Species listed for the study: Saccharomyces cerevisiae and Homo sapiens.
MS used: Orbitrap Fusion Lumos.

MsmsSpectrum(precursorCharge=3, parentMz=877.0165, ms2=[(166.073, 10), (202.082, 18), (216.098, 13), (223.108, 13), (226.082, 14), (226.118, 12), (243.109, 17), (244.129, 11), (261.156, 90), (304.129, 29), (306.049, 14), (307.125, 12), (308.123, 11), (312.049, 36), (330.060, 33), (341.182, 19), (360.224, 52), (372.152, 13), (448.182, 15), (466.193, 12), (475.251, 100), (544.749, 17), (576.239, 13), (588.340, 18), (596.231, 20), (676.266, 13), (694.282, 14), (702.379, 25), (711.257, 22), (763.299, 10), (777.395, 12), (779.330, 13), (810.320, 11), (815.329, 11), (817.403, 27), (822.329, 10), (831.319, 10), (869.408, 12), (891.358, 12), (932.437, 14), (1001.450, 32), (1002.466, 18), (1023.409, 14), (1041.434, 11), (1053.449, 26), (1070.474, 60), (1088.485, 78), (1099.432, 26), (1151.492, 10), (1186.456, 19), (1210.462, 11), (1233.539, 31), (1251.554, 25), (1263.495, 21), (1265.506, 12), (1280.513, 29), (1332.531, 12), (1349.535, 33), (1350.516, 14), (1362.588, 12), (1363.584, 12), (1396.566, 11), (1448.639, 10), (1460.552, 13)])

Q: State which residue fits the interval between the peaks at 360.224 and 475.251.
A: The interval measures 115.027 and matches aspartate (D), residue mass 115.027.

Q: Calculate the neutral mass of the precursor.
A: Mass (neutral) 2628.028 Da, computed as (m/z − 1.00728) × 3.

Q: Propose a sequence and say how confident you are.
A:
1. ASYGSGGNSQNQEYSS[+79.9663]DDNIDVNK | 99%

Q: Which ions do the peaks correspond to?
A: NS internal = 202.082 | SQ internal = 216.098 | QN internal = 243.109 | y2-NH3 = 244.129 | y2 = 261.156 | b3-H2O = 304.129 | SYG internal = 308.123 | y3 = 360.224 | NQE internal = 372.152 | b5-H2O = 448.182 | b5 = 466.193 | y4 = 475.251 | y10-H3PO4(2+) = 544.749 | y5 = 588.340 | b8-H2O = 676.266 | b8 = 694.282 | y6 = 702.379 | b9-H2O = 763.299 | y7 = 817.403 | b10-H2O = 891.358 | y8 = 932.437 | y9-H3PO4 = 1001.450 | y9-H3PO4 M+1 = 1002.466 | b11 = 1023.409 | y10-H3PO4 = 1088.485 | y9 = 1099.432 | b12 = 1151.492 | y10 = 1186.456 | y11-H3PO4 = 1251.554 | b13-NH3 = 1263.495 | b13 = 1280.513 | y11 = 1349.535 | y11 M+1 = 1350.516 | y12-H2O = 1460.552

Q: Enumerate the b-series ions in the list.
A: b5, b8, b11, b12 and b13.

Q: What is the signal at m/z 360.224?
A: The peak at m/z 360.224 comes from y3, that is, the last 3 residues (VNK), charge 1+.

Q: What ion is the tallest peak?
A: m/z: 475.251 | Ion: y4 | Description: the last 4 residues (DVNK), charge 1+